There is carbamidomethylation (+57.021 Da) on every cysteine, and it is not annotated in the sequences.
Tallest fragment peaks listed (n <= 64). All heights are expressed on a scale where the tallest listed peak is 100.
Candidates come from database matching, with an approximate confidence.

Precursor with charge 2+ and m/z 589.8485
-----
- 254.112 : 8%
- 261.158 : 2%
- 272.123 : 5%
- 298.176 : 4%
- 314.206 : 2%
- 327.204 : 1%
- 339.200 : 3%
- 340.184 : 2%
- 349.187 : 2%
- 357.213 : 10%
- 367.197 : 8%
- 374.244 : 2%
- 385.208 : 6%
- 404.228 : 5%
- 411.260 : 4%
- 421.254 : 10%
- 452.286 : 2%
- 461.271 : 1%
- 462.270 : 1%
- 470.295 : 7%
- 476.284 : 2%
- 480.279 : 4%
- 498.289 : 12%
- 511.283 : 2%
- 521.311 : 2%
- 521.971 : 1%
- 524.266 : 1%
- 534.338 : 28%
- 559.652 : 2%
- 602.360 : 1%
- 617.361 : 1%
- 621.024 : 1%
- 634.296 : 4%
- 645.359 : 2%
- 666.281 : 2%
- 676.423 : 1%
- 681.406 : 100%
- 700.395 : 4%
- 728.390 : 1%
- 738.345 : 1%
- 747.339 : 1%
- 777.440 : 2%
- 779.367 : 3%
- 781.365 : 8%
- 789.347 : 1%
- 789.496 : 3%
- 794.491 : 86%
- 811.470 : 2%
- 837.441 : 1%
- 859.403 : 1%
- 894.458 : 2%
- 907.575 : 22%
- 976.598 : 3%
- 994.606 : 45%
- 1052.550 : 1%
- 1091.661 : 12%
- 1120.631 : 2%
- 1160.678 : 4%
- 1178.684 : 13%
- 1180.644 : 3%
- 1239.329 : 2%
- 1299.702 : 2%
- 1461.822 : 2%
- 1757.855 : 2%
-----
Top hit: SPSLLFIFVR [very strong, 99%]
PTMs: none; Theoretical neutral mass: 1177.6859 Da; Explained intensity: 84%; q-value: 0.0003; Protein: Eukaryotic translation initiation factor 4 gamma 1 (Eif4g1, Q6NZJ6); Neutral mass: 1177.682 Da
Fragment matches:
-----
- 254.112 : 8% <b3-H2O>
- 261.158 : 2% <internal LF>
- 272.123 : 5% <b3>
- 298.176 : 4% <internal PSL>
- 314.206 : 2% <internal SLL>
- 327.204 : 1% <unknown>
- 339.200 : 3% <unknown>
- 340.184 : 2% <unknown>
- 349.187 : 2% <unknown>
- 357.213 : 10% <a4>
- 367.197 : 8% <b4-H2O>
- 374.244 : 2% <internal LLF>
- 385.208 : 6% <b4>
- 404.228 : 5% <y3-NH3>
- 411.260 : 4% <internal PSLL>
- 421.254 : 10% <y3>
- 452.286 : 2% <unknown>
- 461.271 : 1% <internal SLLF>
- 462.270 : 1% <unknown>
- 470.295 : 7% <a5>
- 476.284 : 2% <unknown>
- 480.279 : 4% <b5-H2O>
- 498.289 : 12% <b5>
- 511.283 : 2% <unknown>
- 521.311 : 2% <internal LFIF>
- 521.971 : 1% <unknown>
- 524.266 : 1% <unknown>
- 534.338 : 28% <y4>
- 559.652 : 2% <unknown>
- 602.360 : 1% <unknown>
- 617.361 : 1% <a6>
- 621.024 : 1% <unknown>
- 634.296 : 4% <unknown>
- 645.359 : 2% <b6>
- 666.281 : 2% <unknown>
- 676.423 : 1% <unknown>
- 681.406 : 100% <y5>
- 700.395 : 4% <unknown>
- 728.390 : 1% <unknown>
- 738.345 : 1% <unknown>
- 747.339 : 1% <unknown>
- 777.440 : 2% <unknown>
- 779.367 : 3% <unknown>
- 781.365 : 8% <unknown>
- 789.347 : 1% <unknown>
- 789.496 : 3% <unknown>
- 794.491 : 86% <y6>
- 811.470 : 2% <unknown>
- 837.441 : 1% <unknown>
- 859.403 : 1% <unknown>
- 894.458 : 2% <unknown>
- 907.575 : 22% <y7>
- 976.598 : 3% <y8-H2O>
- 994.606 : 45% <y8>
- 1052.550 : 1% <unknown>
- 1091.661 : 12% <y9>
- 1120.631 : 2% <unknown>
- 1160.678 : 4% <unknown>
- 1178.684 : 13% <precursor>
- 1180.644 : 3% <unknown>
- 1239.329 : 2% <unknown>
- 1299.702 : 2% <unknown>
- 1461.822 : 2% <unknown>
- 1757.855 : 2% <unknown>
-----

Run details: Organism: Mus musculus. Recorded for this sample: treatment: proximity-dependent biotinylation of Lima1 interactors; extract: anti-biotin antibody enrichment of biotinylated peptides. The sample was digested using trypsin. Recorded on timsTOF Pro. The peak lists were processed by MaxQuant, which moves fragments of known charge to their 1+ m/z.